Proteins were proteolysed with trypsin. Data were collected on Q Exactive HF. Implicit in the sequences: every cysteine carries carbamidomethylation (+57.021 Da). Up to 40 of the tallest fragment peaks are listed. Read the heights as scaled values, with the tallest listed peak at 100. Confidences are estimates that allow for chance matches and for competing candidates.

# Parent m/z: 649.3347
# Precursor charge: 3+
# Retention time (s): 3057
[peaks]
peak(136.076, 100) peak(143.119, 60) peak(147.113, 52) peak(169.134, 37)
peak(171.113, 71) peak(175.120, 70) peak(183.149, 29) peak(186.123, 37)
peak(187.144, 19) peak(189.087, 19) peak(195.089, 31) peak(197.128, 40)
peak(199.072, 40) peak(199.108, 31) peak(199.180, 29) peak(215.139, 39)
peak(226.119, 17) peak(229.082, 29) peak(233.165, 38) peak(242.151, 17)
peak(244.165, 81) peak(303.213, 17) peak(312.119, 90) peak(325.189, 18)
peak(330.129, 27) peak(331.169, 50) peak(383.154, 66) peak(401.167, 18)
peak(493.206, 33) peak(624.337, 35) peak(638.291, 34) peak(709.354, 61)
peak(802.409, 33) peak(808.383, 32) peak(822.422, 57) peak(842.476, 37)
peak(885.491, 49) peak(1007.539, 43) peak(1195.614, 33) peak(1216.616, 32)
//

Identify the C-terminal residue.
R, that is, arginine.

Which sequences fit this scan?
HGVETNLGMGKLIEYER 0.99

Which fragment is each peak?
{"imm. Y": 136.076, "y1": 175.120, "b2": 195.089, "b6": 638.291, "y5": 709.354, "b8": 808.383, "y6": 822.422, "y8": 1007.539, "y10": 1195.614}